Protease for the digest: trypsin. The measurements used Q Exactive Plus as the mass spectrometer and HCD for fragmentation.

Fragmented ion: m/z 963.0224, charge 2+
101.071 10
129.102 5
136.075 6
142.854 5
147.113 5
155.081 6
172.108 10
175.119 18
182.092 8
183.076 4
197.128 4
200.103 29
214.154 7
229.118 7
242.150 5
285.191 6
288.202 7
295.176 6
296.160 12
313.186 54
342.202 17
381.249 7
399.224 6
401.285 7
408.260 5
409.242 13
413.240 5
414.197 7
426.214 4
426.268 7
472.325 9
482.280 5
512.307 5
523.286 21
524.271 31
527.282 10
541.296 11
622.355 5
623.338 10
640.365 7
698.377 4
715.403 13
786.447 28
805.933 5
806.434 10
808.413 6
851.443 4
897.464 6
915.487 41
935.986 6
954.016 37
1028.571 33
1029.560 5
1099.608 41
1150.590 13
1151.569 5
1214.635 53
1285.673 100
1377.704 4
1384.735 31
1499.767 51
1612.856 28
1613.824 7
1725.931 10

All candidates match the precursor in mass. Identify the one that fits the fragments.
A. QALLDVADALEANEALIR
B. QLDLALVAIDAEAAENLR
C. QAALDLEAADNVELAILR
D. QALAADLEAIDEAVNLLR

A, that is, QALLDVADALEANEALIR. Matching b and y ions: 21 for A, 5 for B, 6 for C and 7 for D.

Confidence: 0.99
Interpreted peaks:
- y1 +R, 175.119
- y2 +I, 288.202
- y3 +L, 401.285
- y4 +A, 472.325
- y6 +NE, 715.403
- y7 +A, 786.447
- y8 +E, 915.487
- y9 +L, 1028.571
- y10 +A, 1099.608
- y11 +D, 1214.635
- y12 +A, 1285.673
- y13 +V, 1384.735
- y14 +D, 1499.767
- y15 +L, 1612.856
- y16 +L, 1725.931
- b2 +QA, 200.103
- b3 +L, 313.186
- b4 +L, 426.268
- b5 +D, 541.296
- b6 +V, 640.365
- b9 +ADA, 897.464
- y6-NH3, 698.377
- b2-H2O, 182.092
- b2-NH3, 183.076
- b3-H2O, 295.176
- b3-NH3, 296.160
- b4-H2O, 408.260
- b4-NH3, 409.242
- b5-H2O, 523.286
- b5-NH3, 524.271
- b6-H2O, 622.355
- b6-NH3, 623.338
- b8-H2O, 808.413
- a1, 101.071
- a2, 172.108
- a3, 285.191
- p-H2O 2+, 954.016
- int LD, 229.118
- int LLD, 342.202
- int LDVA, 399.224
- int ALLD, 413.240